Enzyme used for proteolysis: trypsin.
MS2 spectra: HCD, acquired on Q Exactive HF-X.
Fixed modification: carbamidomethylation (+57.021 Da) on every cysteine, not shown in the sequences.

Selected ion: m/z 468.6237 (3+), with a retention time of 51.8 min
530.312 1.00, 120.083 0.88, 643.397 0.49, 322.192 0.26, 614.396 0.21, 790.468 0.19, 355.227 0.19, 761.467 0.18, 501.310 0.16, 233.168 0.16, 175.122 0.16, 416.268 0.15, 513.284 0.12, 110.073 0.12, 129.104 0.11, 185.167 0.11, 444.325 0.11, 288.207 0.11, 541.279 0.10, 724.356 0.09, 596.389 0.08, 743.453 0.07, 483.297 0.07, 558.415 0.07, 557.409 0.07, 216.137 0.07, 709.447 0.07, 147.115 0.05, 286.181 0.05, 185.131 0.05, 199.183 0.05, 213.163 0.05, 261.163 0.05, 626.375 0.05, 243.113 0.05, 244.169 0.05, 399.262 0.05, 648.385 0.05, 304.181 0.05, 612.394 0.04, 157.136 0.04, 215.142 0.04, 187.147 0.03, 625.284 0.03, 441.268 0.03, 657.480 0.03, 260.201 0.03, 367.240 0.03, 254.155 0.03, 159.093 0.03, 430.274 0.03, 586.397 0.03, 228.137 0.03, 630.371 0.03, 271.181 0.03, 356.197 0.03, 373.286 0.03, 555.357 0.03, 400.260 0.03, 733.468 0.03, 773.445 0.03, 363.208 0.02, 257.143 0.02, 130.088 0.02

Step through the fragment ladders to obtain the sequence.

The precursor m/z of 468.6237 at charge 3+ translates to a neutral mass of 1402.849 Da.

y-ion ladder, read starting at the C-terminus, from H2O plus a proton (19.018):
y1 175.122: +156.104 = R
y2 288.207: +113.085 = L/I
y3 416.268: +128.061 = Q
y4 530.312: +114.044 = N
y5 643.397: +113.085 = L/I
y6 790.468: +147.071 = F
What remains between the final y ion and the whole peptide (MH+)? 613.39 = an unresolved gap

b fragments, read from the N-terminus, starting with one proton (1.007):
b2 216.137: +215.130 = a gap consistent with K + S
b4 430.274: +214.137 = a gap consistent with L/I + T
b5 501.310: +71.036 = A
b6 614.396: +113.086 = L/I
b7 761.467: +147.071 = F

Putting the steps together: [215.130 Da][214.137 Da]ALFLNQLR. This is not a full sequence. Leu and Ile weigh the same, so both are written L.

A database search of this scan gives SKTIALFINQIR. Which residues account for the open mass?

The gap of 215.130 is SK, calculated 215.127.
The gap of 214.137 is TI, calculated 214.132.
Its calculated mass is 1402.830 Da, and the precursor gives 1402.849.

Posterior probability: 99%
Peak identities: y1 (175.122), y2 (288.207), y3 (416.268), y4 (530.312), y5 (643.397), y6 (790.468), b2 (216.137), b4 (430.274), b5 (501.310), b6 (614.396), b7 (761.467), y2-NH3 (271.181), y4-NH3 (513.284), y4-NH3++ (257.143), y5-NH3 (626.375), y6-NH3 (773.445), b5-H2O (483.297), b6-H2O (596.389), b7-H2O (743.453), a6 (586.397), a7 (733.468), internal IA-CO (157.136), internal IA (185.131), internal TI-CO (187.147), internal TI (215.142), internal IN (228.137), internal LF-CO (233.168), internal NQ (243.113), internal LF (261.163), internal TIA (286.181), internal INQ (356.197), Imm-F (120.083)